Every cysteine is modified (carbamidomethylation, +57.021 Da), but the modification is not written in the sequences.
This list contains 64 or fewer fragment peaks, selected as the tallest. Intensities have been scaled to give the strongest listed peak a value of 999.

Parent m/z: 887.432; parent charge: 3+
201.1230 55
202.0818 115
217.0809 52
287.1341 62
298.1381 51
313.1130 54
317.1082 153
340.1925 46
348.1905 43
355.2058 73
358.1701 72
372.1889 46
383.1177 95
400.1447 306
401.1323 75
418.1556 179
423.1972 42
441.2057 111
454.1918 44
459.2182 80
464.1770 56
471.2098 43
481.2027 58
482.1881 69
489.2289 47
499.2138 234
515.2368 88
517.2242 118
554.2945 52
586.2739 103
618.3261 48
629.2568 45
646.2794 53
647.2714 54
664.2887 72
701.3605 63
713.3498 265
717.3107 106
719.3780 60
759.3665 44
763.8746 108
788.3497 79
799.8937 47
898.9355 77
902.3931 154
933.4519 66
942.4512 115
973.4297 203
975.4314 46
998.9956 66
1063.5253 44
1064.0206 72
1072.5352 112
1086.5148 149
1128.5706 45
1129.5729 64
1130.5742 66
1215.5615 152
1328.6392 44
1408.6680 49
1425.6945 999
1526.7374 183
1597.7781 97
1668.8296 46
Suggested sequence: SNDTVFLSGAAATPIELANAMACHAK - very strong, 99%
Mods: only the fixed ones
Molecular formula: C113H182N32O38S2
Calculated mass: 2659.2734 Da
Matched intensity: 78%
Species: Nezara viridula
Peak assignments: 355.2058 y3 +HAK | 515.2368 y4 +C | 586.2739 y5 +A | 717.3107 y6 +M | 788.3497 y7 +A | 902.3931 y8 +N | 973.4297 y9 +A | 1086.5148 y10 +L | 1215.5615 y11 +E | 1328.6392 y12 +I | 1425.6945 y13 +P | 713.3498 y13++ | 1526.7374 y14 +T | 763.8746 y14++ | 1597.7781 y15 +A | 1668.8296 y16 +A | 898.9355 y18++ +GA | 942.4512 y19++ +S | 998.9956 y20++ +L | 1072.5352 y21++ +F | 202.0818 b2 +SN | 317.1082 b3 +D | 418.1556 b4 +T | 517.2242 b5 +V | 664.2887 b6 +F | 201.1230 y2-NH3 | 1408.6680 y13-NH3 | 933.4519 y19-H2O++ | 1064.0206 y21-NH3++ | 400.1447 b4-H2O | 401.1323 b4-NH3 | 499.2138 b5-H2O | 646.2794 b6-H2O | 647.2714 b6-NH3 | 759.3665 b7-H2O | 975.4314 b10-NH3 | 489.2289 a5 | 217.0809 int(DT) | 287.1341 int(SGAA) | 348.1905 int(TVF)

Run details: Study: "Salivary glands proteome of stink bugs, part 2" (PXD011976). organism=Nezara viridula. Sample conditions: material: salivary glands; sex and stage: mature female; extract: soluble protein extract, trypsin digest. Digestion was done with trypsin. For these measurements the instrument was Q Exactive Plus.